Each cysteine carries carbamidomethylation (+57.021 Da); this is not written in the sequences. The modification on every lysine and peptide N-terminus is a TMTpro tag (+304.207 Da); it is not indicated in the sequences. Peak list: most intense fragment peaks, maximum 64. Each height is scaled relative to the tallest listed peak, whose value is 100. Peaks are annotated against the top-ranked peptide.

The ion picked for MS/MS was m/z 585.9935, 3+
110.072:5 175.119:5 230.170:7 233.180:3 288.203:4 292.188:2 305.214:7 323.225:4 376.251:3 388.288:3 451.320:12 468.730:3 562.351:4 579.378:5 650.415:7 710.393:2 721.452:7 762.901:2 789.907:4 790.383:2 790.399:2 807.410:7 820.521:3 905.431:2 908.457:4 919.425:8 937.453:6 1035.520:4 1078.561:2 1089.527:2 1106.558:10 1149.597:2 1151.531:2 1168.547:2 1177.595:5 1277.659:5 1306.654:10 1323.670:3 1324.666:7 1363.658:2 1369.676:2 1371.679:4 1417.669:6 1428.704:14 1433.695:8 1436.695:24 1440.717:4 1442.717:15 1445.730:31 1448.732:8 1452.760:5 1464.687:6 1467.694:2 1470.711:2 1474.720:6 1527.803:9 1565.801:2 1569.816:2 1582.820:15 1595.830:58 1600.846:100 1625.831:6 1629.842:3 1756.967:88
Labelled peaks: y1 +K (451.32); y2 +Q (579.38); y3 +A (650.42); y4 +A (721.45); y5 +V (820.52); b1 +A (376.25); b4 +CRD (807.41); b5^2 +E (468.73); b6 +V (1035.52); b7 +A (1106.56); b8 +A (1177.60); y2-NH3 (562.35); b4-NH3 (790.38); b5-NH3 (919.43); b7-NH3 (1089.53); a7 (1078.56); a8 (1149.60); tag ion (305.21)
Possible identities: {"ACRDEVAAQK": "90%"}
Mods: only the fixed ones
Molecular formula: C61[13C]14H128N18[15N]4O23S
Bonds covered: 7 of 9
Protein: Methylmalonyl-CoA mutase, mitochondrial (MUT, A0A9F2R2I6)
Protein positions: 521-530
Organism: Python bivittatus
Measured neutral mass: 1754.959 Da
Stretches of unproven order: C2-D4

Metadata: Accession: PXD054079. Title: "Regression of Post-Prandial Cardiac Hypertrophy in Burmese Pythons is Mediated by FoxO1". Sampled organism(s): Python bivittatus. Conditions of this sample: material: heart ventricle tissue; mixed: pooled feeding timepoints (TMT multiplex). Digest: trypsin. The instrument was Q Exactive HF-X. Fragment m/z values are singly charged equivalents where a charge could be assigned, and as recorded otherwise.